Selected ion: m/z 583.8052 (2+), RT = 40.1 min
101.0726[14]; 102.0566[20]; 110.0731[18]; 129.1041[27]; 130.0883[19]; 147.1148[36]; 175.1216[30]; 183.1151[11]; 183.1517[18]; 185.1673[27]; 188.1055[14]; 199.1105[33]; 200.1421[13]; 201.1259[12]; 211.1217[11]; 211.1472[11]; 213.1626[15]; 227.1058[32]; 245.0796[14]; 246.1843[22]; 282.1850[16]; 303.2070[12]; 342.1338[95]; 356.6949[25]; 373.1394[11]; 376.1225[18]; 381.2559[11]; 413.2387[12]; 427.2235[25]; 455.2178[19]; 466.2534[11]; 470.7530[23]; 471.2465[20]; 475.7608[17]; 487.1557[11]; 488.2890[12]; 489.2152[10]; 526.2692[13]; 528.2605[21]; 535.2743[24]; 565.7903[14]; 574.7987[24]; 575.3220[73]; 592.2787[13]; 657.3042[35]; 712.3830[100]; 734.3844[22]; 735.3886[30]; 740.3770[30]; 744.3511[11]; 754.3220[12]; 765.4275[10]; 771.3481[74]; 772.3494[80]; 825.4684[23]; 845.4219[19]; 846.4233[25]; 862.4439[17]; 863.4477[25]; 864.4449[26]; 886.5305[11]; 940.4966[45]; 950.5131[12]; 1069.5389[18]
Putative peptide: PEDIHSEAIR (secure, 99%)
Mods: none
Formula: C49H79N15O18
Theoretical neutral mass: 1165.5728 Da
Error: +19.8 ppm
Backbone bonds with an ion: 7 of 9
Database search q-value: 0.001
Protein: ATP-dependent protease ATPase subunit HslU (hslU, A0AAW9K418)
Position in protein: 265-274
Organism: Carnobacterium maltaromaticum
Precursor neutral mass: 1165.596 Da
Termini: one end was not made by the enzyme
Labelled peaks:
y6 712.3830
b3 342.1338
y5 575.3220
y8 940.4966
a2 199.1105
b2 227.1058
y1 175.1216
y6^2+ 356.6949
a4 427.2235
precursor-18^2+ 574.7987
y9^2+ 535.2743
y7 825.4684
y8^2+ 470.7530
imm E 102.0566
b4 455.2178
y9 1069.5389
imm H 110.0731
int ED 245.0796
b5 592.2787
y9-18^2+ 526.2692
y7^2+ 413.2387
y4 488.2890

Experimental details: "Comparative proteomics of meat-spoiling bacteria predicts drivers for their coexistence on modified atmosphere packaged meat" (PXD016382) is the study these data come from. Experimental condition: material: bacterial cells; medium: meat simulation medium; time: exponential growth phase. Peptides were produced with trypsin as the protease. The mass spectrometer used was Q Exactive HF-X, with HCD as the fragmentation method.